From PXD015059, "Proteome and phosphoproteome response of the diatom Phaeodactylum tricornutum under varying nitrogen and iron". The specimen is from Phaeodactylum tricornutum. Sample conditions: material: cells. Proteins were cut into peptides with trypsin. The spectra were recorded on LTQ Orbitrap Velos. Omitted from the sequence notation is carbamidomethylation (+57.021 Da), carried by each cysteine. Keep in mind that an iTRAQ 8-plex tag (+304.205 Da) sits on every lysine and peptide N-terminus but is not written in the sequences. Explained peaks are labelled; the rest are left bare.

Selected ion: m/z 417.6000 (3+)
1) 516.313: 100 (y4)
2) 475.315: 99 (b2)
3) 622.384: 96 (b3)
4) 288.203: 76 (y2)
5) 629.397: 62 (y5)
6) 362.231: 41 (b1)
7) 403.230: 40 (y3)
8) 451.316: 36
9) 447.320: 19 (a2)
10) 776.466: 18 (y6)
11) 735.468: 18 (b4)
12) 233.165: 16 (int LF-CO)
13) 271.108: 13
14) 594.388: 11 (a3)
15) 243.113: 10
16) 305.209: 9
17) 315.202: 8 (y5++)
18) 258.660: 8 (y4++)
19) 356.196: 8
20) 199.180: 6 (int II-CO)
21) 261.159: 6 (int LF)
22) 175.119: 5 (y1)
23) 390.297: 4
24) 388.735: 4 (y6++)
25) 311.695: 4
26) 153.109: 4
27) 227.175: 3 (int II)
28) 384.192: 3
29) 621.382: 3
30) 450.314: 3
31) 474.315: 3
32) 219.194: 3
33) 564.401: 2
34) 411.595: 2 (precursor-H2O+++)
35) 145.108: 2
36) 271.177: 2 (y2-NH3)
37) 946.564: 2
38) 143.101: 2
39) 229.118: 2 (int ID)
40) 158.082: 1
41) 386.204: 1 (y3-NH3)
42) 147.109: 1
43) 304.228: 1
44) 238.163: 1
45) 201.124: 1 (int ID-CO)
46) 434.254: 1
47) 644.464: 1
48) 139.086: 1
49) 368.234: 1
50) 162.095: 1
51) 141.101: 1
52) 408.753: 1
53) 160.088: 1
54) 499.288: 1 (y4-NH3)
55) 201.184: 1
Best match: GLFIIDIR
Match probability: 99%
PTMs: only the fixed ones
Elemental formula: C52[13C]7H99N14[15N]O14
Matched intensity: 84%
Backbone bonds with an ion: 7 of 7
Protein match: GH16 domain-containing protein (PTTT1_LOCUS50742, A0A8J9SX03)
Position in protein: 276-283
Protein's organism: Phaeodactylum tricornutum
Observed mass: 1249.778 Da
Order not fixed by the main ion series: none